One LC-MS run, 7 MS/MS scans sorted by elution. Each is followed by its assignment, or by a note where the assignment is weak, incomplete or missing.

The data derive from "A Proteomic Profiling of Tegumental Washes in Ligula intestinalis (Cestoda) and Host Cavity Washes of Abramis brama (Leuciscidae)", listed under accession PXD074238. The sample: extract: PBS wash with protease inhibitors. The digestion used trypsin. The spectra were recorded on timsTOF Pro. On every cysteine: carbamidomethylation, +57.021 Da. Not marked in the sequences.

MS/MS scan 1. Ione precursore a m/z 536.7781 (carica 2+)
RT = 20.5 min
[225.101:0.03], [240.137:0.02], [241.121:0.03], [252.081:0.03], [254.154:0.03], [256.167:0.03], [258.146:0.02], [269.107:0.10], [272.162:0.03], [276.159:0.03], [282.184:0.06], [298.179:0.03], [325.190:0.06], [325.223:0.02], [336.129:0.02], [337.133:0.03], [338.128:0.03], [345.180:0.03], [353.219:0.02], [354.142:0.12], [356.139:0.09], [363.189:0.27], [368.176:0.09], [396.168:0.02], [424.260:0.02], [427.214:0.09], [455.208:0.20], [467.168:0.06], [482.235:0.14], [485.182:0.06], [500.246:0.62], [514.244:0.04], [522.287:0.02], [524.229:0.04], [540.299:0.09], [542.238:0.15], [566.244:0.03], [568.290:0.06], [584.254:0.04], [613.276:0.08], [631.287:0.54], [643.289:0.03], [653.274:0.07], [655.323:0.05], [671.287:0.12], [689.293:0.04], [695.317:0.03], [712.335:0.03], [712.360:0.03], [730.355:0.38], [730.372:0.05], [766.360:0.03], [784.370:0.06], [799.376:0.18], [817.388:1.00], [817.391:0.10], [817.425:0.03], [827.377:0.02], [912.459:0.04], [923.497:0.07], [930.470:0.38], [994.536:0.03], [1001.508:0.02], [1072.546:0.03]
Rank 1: AALSVMHSEK
ID confidence: very high
Calculated monoisotopic mass: 1071.5383 Da
Precursor error: +3.1 ppm
Explained intensity: 73%
Residues whose order the peaks leave open: E9-K10
Peak labels:
- 256.167: b3+
- 258.146: y2-H2O+
- 269.107: int MH
- 272.162: int ALS
- 276.159: y2+
- 325.190: b4-H2O+
- 336.129: int HSE-H2O
- 338.128: int MHS-H2O
- 345.180: y3-H2O+
- 354.142: int HSE
- 356.139: int MHS
- 363.189: y3+
- 368.176: int VMH
- 424.260: b5-H2O+
- 455.208: int SVMH
- 482.235: y4-H2O+
- 485.182: int MHSE
- 500.246: y4+
- 613.276: y5-H2O+
- 631.287: y5+
- 730.355: y6+
- 799.376: y7-H2O+
- 817.388: y7+
- 912.459: y8-H2O+
- 930.470: y8+
- 1001.508: y9+
- 1072.546: p+

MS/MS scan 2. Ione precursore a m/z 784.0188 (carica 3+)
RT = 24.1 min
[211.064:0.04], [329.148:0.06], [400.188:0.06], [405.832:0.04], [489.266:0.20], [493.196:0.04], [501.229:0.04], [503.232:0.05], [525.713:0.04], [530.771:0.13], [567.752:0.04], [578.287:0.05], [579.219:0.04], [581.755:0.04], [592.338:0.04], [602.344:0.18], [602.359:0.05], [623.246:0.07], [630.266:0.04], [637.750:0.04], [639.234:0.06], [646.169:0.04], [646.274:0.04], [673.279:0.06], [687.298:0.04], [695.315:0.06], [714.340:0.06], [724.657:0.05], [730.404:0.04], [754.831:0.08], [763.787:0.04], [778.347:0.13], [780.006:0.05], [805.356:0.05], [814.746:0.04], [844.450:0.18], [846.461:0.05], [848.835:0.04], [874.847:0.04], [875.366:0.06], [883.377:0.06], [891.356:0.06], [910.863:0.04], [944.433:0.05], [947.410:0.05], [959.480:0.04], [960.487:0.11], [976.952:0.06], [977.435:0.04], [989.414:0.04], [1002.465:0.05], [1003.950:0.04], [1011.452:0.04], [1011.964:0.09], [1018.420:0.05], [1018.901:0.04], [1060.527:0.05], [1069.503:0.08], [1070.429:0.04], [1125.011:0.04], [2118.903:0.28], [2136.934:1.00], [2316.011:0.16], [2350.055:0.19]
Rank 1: NVDAGKEETGCETDTQ[-17.0265]IDGVTK
ID confidence: moderate
Peak labels:
- 329.148: b3+
- 400.188: b4+
- 501.229: b10++
- 530.771: y10++
- 687.298: b13-H2O++
- 714.340: b7+
- 778.347: p-NH3+++
- 844.450: y8+
- 874.847: y16-NH3++
- 883.377: y16++
- 944.433: b9+
- 947.410: y17++
- 959.480: y9+
- 1002.465: y19-H2O++
- 1011.452: y19++
- 1060.527: y10+
- 2118.903: y20-H2O+
- 2136.934: y20+
- 2350.055: p+

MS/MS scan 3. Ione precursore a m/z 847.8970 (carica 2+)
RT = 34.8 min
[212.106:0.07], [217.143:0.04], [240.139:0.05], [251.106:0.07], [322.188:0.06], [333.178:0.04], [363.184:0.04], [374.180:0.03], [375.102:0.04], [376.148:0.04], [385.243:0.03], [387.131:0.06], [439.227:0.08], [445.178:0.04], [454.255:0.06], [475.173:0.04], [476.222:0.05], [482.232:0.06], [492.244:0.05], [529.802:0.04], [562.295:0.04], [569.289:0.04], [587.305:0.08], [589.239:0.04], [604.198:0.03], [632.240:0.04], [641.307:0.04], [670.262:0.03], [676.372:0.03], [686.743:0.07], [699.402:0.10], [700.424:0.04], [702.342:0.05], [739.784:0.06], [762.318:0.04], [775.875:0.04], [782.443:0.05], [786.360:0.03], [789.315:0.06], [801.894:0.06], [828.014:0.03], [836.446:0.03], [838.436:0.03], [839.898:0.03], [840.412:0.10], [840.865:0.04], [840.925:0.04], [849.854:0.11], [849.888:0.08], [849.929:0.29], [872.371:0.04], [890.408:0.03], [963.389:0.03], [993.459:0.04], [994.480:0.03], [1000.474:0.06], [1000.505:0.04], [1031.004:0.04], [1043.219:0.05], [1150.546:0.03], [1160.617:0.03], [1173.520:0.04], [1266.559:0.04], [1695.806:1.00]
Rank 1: no confident match

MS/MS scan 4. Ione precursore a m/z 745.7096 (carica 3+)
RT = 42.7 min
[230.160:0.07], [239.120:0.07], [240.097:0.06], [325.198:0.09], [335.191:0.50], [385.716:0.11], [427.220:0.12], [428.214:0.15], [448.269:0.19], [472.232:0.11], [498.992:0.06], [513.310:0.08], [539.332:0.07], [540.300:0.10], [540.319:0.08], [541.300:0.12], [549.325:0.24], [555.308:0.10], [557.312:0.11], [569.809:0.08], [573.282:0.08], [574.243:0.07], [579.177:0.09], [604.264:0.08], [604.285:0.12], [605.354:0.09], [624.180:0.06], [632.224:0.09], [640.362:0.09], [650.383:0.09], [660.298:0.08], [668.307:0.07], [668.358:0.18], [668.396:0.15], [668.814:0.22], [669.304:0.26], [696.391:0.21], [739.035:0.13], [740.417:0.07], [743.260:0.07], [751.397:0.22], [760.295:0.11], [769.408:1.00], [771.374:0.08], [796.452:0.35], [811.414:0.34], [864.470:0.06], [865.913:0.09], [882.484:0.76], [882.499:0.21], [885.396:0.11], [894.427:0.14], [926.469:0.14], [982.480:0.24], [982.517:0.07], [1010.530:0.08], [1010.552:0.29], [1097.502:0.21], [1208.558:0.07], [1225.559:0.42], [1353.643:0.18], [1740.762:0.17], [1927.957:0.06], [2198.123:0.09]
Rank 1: DVKPVTEIQQNGS[+27.9949]DFTITSK
ID confidence: high
Calculated monoisotopic mass: 2234.1067 Da
Precursor error: +0.1 ppm
Explained intensity: 51%
Residues whose order the peaks leave open: D1-T6, N11-S13, T18-K20
Peak labels:
- 335.191: y3+
- 427.220: int PVTE
- 448.269: y4+
- 540.300: int PVTEI
- 549.325: y5+
- 569.809: b10++
- 604.285: y11-H2O++
- 640.362: b6+
- 668.307: y12-H2O++
- 668.358: int PVTEIQ
- 668.814: y12-NH3++
- 696.391: y6+
- 751.397: b7-H2O+
- 769.408: b7+
- 811.414: y7+
- 864.470: b8-H2O+
- 882.499: b8+
- 894.427: b16++
- 1010.552: b9+
- 1097.502: y10+
- 1208.558: y11-NH3+
- 1225.559: y11+
- 1353.643: y12+

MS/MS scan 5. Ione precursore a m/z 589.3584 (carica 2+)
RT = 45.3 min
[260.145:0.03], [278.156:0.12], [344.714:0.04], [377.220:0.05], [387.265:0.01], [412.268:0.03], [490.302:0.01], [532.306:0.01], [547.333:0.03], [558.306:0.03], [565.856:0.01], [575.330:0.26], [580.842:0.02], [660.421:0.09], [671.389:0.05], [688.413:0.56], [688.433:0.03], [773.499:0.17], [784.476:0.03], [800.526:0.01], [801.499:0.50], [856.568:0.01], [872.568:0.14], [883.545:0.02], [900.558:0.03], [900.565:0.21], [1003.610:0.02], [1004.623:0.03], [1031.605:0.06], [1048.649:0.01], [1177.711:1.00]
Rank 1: R[+14.0157]VAAYLIVMK
ID confidence: moderate
Peak labels:
- 278.156: y2+
- 344.714: b6++
- 377.220: y3+
- 412.268: b4+
- 490.302: y4+
- 547.333: a5+
- 558.306: b5-NH3+
- 575.330: b5+
- 580.842: p-NH3++
- 660.421: a6+
- 671.389: b6-NH3+
- 688.413: b6+
- 773.499: a7+
- 784.476: b7-NH3+
- 801.499: b7+
- 872.568: a8+
- 883.545: b8-NH3+
- 900.565: b8+
- 1003.610: a9+
- 1031.605: b9+
- 1177.711: p+

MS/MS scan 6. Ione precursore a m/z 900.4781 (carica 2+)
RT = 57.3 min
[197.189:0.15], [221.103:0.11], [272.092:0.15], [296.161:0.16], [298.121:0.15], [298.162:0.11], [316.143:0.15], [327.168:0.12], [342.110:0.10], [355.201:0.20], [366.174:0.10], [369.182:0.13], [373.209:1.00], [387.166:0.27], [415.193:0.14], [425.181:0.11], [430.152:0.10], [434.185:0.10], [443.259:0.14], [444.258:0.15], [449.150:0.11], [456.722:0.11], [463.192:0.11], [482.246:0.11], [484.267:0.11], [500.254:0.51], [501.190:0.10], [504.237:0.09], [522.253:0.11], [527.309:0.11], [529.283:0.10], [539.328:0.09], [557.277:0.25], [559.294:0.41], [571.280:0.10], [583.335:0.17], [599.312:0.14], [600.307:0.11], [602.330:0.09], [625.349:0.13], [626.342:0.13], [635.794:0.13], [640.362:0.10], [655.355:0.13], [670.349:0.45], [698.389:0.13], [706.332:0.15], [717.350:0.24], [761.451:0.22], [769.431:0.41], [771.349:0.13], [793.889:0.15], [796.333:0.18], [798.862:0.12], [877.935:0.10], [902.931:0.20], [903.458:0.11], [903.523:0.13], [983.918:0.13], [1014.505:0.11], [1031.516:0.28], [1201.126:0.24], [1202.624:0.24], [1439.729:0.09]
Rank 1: LAQ[+0.9840]WVAVQSVSAWPEK
ID confidence: high
Other contenders: LAQWVAVQSVSAWPEK with an M+1 precursor [very low]
Calculated monoisotopic mass: 1798.9254 Da
Precursor error: +9.0 ppm
Explained intensity: 42%
Residues whose order the peaks leave open: L1-W4, S9-V10, S11-A12, P14-K16
Peak labels for the first candidate:
- 296.161: b3-H2O+
- 355.201: y3-H2O+
- 373.209: y3+
- 387.166: int AQ[+0.9840]W
- 482.246: b4-H2O+
- 500.254: b4+
- 557.277: y10-NH3++
- 559.294: y4+
- 599.312: b5+
- 670.349: b6+
- 717.350: y6+
- 769.431: b7+
- 903.458: y8+
- 1014.505: y9-NH3+
- 1031.516: y9+

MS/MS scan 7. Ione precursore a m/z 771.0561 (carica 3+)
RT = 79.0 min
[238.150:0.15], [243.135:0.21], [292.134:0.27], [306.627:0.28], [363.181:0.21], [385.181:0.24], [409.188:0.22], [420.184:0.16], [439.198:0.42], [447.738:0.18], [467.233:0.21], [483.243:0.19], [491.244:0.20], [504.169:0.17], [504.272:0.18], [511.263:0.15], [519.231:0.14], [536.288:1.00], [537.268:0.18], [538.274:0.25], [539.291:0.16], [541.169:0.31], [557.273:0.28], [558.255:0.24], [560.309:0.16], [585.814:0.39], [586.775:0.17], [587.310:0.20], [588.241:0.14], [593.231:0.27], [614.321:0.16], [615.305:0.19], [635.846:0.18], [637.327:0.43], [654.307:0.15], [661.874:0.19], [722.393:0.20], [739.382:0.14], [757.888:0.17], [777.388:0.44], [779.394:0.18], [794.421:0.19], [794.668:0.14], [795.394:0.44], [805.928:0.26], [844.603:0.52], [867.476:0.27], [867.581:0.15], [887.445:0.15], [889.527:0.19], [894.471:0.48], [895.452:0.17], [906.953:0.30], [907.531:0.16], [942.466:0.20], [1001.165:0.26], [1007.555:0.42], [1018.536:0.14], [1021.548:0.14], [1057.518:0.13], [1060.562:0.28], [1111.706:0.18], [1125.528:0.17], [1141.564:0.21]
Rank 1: [+27.9949]-TATHVVTGVLYGAQAFMVFDR
ID confidence: very low
Peak labels:
- 420.184: y3-NH3+
- 439.198: b4+
- 447.738: b9++
- 504.272: b10++
- 536.288: y4+
- 585.814: b11++
- 614.321: b12++
- 637.327: b6+
- 777.388: b8-H2O+
- 795.394: b8+
- 887.445: y16++
- 894.471: b9+
- 1007.555: b10+
- 1141.564: y10+